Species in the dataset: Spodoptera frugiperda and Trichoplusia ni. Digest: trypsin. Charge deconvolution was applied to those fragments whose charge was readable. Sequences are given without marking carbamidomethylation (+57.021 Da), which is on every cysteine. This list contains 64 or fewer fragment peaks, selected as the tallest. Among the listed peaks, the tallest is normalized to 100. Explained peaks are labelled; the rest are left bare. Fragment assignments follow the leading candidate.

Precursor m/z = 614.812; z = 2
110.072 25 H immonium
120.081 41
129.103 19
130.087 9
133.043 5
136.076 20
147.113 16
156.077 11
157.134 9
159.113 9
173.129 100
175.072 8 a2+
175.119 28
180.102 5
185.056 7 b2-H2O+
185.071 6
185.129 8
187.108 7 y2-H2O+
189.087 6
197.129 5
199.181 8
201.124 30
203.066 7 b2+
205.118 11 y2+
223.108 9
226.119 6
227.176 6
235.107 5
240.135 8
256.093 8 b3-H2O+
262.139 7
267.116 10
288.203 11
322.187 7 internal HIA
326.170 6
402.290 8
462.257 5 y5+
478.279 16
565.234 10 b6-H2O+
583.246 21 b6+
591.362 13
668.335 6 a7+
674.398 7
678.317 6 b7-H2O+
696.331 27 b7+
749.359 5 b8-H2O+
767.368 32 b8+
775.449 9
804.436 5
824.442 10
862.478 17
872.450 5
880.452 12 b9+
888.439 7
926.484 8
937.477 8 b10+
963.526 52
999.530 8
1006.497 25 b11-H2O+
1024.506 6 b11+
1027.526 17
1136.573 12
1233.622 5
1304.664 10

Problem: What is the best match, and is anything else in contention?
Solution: DSAATHIALGSVS
Probability correct: 0.99

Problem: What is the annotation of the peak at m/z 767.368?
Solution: At m/z 767.368 the ion is b8+, which denotes the first 8 residues (DSAATHIA), charge 1+.